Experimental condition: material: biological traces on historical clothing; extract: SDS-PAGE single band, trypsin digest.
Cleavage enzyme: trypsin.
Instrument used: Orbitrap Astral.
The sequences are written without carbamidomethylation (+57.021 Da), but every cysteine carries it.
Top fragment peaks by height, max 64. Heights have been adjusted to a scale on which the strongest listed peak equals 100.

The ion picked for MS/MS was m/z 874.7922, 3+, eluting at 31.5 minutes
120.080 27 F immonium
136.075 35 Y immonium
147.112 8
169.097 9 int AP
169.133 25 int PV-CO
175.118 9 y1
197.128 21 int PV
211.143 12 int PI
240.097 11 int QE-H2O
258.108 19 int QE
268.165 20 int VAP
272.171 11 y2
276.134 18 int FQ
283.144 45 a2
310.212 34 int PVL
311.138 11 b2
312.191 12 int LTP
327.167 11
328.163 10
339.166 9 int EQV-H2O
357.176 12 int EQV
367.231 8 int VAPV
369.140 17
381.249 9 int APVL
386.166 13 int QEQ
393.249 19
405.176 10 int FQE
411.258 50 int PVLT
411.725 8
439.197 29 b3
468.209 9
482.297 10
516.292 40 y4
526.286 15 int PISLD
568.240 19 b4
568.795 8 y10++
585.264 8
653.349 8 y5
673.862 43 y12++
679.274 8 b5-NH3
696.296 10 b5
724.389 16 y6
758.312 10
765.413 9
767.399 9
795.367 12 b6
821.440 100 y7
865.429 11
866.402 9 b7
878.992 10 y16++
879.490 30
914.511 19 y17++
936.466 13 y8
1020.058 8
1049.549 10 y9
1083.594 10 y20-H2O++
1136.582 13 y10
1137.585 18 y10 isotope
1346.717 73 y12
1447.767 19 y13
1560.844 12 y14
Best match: YFQEQVAPVLTPISLDPAHPFPR
Confidence in the match: 99%
Modified residues: none | Theoretical neutral mass: 2621.3642 Da | Explained intensity: 84% | Backbone bonds with an ion: 18 of 22 | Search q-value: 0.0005 | Order taken from the database: Y1-F2, P8-V9, P12-I13, P20-F21